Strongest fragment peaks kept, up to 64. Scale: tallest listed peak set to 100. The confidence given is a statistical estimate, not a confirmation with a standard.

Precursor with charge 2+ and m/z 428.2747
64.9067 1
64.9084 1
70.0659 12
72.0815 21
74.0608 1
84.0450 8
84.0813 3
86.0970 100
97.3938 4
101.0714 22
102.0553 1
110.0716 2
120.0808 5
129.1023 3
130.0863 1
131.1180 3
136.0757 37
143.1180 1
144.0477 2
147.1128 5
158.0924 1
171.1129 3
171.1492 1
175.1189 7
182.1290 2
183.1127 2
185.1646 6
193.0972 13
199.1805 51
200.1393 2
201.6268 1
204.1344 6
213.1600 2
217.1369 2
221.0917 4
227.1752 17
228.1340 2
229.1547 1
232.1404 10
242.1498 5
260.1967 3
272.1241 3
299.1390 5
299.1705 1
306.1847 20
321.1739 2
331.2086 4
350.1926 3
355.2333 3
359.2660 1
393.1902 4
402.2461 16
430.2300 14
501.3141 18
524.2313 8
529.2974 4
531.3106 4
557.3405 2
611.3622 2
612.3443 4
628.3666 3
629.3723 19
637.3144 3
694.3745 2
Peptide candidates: {"LLQVAVGR": 0.99}
Theoretical neutral mass: 854.5338 Da
Precursor mass error: +1.2 ppm
Backbone bonds with an ion: 6 of 7
From protein: UDP-glucose 4-epimerase (PLOB_00017702, A0ABN8NIF9)
Residues: 208-215
Protein's organism: Porites lobata
Measured neutral mass: 854.535 Da
Specificity: one end was not made by the enzyme
Explained peaks: 72.0815 = V immonium, 84.0450 = Q-NH3 immonium, 86.0970 = L/I immonium, 101.0714 = Q immonium, 143.1180 = int. VA-CO, 158.0924 = y1-NH3, 171.1129 = int. VA, 175.1189 = y1, 199.1805 = a2, 200.1393 = int. QV-CO, 201.6268 = y4++, 227.1752 = b2, 228.1340 = int. QV, 232.1404 = y2, 242.1498 = int. LQ, 299.1705 = int. QVA, 331.2086 = y3, 355.2333 = b3, 402.2461 = y4, 501.3141 = y5, 612.3443 = y6-NH3, 629.3723 = y6

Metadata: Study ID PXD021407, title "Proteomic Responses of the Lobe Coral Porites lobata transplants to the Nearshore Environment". The origin of the sample is Porites lobata. Sample details: material: coral fragment; extract: host S9 post-mitochondrial protein fraction, tryptic digest. Digest: trypsin. Acquisition: HCD on Q Exactive.